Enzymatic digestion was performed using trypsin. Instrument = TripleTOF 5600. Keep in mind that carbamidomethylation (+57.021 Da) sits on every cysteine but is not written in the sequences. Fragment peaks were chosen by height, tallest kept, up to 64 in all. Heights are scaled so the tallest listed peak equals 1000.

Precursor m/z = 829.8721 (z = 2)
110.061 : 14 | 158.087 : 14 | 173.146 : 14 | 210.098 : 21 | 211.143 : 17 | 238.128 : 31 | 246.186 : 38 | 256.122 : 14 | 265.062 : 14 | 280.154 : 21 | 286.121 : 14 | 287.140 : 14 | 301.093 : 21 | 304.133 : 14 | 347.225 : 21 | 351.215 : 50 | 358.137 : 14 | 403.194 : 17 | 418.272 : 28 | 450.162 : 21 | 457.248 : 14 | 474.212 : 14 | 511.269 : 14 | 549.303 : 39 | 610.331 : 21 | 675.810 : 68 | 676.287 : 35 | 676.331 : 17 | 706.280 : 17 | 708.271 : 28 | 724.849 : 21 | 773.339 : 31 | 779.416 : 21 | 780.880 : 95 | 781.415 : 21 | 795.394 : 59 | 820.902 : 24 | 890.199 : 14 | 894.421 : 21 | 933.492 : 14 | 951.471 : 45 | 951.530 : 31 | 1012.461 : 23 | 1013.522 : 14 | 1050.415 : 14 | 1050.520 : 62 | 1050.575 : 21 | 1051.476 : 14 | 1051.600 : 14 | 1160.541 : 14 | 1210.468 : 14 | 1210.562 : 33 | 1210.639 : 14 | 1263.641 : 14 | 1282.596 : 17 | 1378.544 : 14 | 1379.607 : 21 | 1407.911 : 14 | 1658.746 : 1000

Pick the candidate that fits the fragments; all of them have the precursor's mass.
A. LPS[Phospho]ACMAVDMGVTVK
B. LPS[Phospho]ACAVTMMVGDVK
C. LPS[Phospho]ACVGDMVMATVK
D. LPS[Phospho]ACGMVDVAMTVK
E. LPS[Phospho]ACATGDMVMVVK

C
b and y ions with a match: 5 for A, 4 for B, 10 for C, 6 for D and 4 for E.

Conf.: 0.99
Matched peaks:
b2: 211.14
internal MAT-H2O: 286.12
internal MAT: 304.13
y3: 347.23
y4: 418.27
y5: 549.30
y13-H3PO4++: 675.81
b6: 708.27
y14++: 773.34
y7: 779.42
prec-H3PO4++: 780.88
y9: 951.47
b10-H3PO4: 1012.46
y10: 1050.52
y11: 1210.56